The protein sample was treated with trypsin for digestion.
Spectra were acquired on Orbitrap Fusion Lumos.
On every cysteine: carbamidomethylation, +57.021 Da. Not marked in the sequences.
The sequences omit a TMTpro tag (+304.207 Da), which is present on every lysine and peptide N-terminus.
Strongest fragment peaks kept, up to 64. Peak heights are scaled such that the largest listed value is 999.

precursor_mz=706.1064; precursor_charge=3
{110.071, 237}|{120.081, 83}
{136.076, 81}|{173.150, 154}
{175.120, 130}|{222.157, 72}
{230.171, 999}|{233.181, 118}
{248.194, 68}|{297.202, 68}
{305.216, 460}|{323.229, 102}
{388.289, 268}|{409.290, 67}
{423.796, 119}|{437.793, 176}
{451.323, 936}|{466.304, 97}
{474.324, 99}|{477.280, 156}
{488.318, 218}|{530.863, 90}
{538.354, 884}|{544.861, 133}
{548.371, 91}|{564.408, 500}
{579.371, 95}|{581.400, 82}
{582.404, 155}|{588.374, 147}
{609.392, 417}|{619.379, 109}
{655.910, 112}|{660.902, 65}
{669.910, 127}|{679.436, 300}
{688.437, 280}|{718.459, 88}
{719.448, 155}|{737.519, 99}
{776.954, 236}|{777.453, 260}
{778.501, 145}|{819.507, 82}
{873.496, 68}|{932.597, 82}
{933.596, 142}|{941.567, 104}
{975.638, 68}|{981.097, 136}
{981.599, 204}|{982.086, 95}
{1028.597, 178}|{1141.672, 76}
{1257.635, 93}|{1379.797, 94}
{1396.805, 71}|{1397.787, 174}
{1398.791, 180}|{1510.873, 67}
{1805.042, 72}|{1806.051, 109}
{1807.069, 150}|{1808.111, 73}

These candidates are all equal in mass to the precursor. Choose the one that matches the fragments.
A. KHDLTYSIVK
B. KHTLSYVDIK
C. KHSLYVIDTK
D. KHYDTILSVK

KHTLSYVDIK (B). Counting the matched b and y ions gives 4 for A, 17 for B, 5 for C and 4 for D.

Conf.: 0.99
Matched peaks: 451.323: y(1), 564.408: y(2), 679.436: y(3), 778.501: y(4), 941.567: y(5), 1028.597: y(6), 1141.672: y(7), 1379.797: y(9), 737.519: b(1), 437.793: b(2) 2+, 975.638: b(3), 488.318: b(3) 2+, 544.861: b(4) 2+, 588.374: b(5) 2+, 669.910: b(6) 2+, 719.448: b(7) 2+, 776.954: b(8) 2+, 579.371: b(5)-H2O 2+, 660.902: b(6)-H2O 2+, 110.071: imm H, 136.076: imm Y, 305.216: intact tag, 777.453: b(8) 2+ 13C